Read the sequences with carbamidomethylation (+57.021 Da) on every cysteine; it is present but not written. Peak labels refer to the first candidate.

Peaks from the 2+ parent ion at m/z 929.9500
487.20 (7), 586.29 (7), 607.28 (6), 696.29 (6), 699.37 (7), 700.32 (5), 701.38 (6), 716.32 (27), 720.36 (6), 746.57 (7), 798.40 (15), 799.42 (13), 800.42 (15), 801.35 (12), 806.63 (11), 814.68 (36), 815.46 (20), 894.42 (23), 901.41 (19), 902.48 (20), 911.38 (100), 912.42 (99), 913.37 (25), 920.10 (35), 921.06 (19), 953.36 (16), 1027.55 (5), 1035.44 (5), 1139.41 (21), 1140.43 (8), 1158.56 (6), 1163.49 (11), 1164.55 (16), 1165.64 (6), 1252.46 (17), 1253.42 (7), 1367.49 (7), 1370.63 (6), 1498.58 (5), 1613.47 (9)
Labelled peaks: 1139.41 is y8, 1252.46 is y9, 953.36 is y7, 798.40 is y12-18^2, 1163.49 is b9, 1613.47 is y12, 1140.43 is y8+i, 1253.42 is y9+i, 1367.49 is y10, 607.28 is b5, 720.36 is b6, 696.29 is y5, 1498.58 is y11, 1035.44 is b8
Matches:
1. IK[Label:2H(4)]DMDLWEQQEEER[Label:13C(6)] [high, 99%]
Modified residues: a SILAC label on K2 and a heavy SILAC label on R14
Formula: C72[13C]6H117[2H]4N21O29S
Calculated mass: 1857.8812 Da
Share of listed intensity explained: 20%
Bond coverage: 8 of 13
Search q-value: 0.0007
Source protein: Eukaryotic translation initiation factor 3 subunit A (EIF3A, Q14152)
Organism: Homo sapiens
Observed mass: 1857.885 Da
Order not fixed by the main ion series: I1-K2, Q10-R14

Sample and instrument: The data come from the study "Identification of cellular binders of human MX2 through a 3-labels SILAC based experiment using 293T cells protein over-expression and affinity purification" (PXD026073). Taxonomy: Homo sapiens. Sample conditions: strain: 293T; material: cell lysate; extract: streptavidin affinity purification. Protease for the digest: trypsin. Acquisition instrument: LTQ Orbitrap Velos. Fragments were measured at unit resolution, so match them within 0.5 m/z.